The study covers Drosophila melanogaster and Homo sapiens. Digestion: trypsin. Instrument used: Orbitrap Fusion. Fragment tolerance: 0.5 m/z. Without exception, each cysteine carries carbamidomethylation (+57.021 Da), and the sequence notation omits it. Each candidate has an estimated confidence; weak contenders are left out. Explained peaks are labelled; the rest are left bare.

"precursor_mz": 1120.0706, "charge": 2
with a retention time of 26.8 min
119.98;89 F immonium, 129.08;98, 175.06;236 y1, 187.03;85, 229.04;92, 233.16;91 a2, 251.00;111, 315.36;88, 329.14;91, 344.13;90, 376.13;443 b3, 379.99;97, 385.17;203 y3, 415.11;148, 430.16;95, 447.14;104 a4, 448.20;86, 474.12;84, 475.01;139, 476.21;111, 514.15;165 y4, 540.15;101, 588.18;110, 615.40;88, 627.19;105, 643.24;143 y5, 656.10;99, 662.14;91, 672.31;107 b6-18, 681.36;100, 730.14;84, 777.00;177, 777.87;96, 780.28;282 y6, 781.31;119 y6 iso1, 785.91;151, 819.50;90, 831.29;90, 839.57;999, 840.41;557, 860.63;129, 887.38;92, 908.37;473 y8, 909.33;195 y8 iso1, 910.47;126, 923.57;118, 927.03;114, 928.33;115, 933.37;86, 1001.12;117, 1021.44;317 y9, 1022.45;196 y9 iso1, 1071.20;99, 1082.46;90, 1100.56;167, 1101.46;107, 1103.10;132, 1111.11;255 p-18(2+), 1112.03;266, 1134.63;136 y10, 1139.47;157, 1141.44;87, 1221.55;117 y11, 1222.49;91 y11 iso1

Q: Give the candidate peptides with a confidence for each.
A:
- LFDVNTQAESIIGAHEEPIR, 99%

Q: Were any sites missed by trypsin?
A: Missed sites: 0.